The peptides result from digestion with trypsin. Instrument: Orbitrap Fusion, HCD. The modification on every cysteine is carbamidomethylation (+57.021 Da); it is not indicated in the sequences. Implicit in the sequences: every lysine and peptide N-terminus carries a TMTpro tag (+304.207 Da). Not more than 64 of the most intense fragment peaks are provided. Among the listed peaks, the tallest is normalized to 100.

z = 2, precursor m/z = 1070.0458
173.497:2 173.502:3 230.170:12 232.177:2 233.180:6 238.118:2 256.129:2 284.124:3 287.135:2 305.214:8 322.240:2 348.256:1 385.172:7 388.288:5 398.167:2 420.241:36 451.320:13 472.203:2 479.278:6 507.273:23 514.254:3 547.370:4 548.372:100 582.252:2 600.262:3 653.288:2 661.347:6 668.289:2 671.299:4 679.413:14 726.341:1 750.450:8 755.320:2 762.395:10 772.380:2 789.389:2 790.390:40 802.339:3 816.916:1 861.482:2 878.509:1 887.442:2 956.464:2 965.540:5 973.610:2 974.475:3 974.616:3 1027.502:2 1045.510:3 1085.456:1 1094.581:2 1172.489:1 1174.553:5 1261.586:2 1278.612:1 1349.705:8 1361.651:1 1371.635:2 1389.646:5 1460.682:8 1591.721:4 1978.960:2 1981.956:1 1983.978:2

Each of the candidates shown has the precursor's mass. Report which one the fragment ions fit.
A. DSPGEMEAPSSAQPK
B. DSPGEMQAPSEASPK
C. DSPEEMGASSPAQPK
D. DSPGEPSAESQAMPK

Answer: D
Match counts for b and y ions: 9 for A, 9 for B, 6 for C and 21 for D.

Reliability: confident
Explained peaks: 451.320 -> y1 +K; 548.372 -> y2 +P; 679.413 -> y3 +M; 750.450 -> y4 +A; 878.509 -> y5 +Q; 965.540 -> y6 +S; 1094.581 -> y7 +E; 1349.705 -> y10 +PSA; 816.916 -> y13^2+ +PGE; 420.241 -> b1 +D; 507.273 -> b2 +S; 661.347 -> b4 +PG; 790.390 -> b5 +E; 887.442 -> b6 +P; 974.475 -> b7 +S; 1045.510 -> b8 +A; 1174.553 -> b9 +E; 1261.586 -> b10 +S; 1389.646 -> b11 +Q; 1460.682 -> b12 +A; 1591.721 -> b13 +M; 861.482 -> y5-NH3; 772.380 -> b5-H2O; 956.464 -> b7-H2O; 1027.502 -> b8-H2O; 1371.635 -> b11-H2O; 479.278 -> a2; 762.395 -> a5; 1361.651 -> a11; 238.118 -> int(PSA-H2O); 256.129 -> int(PSA); 284.124 -> int(PGE); 287.135 -> int(SQA); 385.172 -> int(EPSA); 472.203 -> int(PSAES); 600.262 -> int(PSAESQ); 305.214 -> intact tag